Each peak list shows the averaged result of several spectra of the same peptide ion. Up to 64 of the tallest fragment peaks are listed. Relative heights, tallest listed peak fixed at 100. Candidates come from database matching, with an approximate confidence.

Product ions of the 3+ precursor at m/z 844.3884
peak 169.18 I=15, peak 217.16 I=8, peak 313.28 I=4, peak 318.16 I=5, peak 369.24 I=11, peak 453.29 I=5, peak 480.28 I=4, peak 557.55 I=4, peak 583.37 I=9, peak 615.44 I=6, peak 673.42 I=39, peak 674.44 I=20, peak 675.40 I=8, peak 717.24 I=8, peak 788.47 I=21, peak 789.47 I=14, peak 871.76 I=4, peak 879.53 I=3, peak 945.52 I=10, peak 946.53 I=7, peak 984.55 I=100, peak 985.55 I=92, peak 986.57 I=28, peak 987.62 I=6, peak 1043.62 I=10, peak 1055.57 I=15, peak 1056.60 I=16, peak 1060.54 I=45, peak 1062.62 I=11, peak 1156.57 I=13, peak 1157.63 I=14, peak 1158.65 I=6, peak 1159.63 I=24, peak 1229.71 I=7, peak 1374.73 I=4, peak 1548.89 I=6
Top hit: RPDGGVFTDDVSETAPVDGYFMR (confidence 90%)
PTMs: none | Elemental formula: C110H163N29O38S | Stretches of unproven order: R1-D3, G4-D9, S12-E13, P16-V17, G19-Y20, F21-R23
Peaks accounted for: y(8) (984.55); b(10) (1060.54); y(5) (673.42); b(11) (1159.63); y(6) (788.47); y(5) isotope (674.44); y(9) (1055.57); y(10) (1156.57); b(3) (369.24); b(10)-NH3 (1043.62); b(9) (945.52); b(9) isotope (946.53); b(12)-NH3 (1229.71); y(3) (453.29)

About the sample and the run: The sample was prepared from Zea mays. Fragmentation | HCD. The fragment scans are low resolution (about ±0.5 m/z).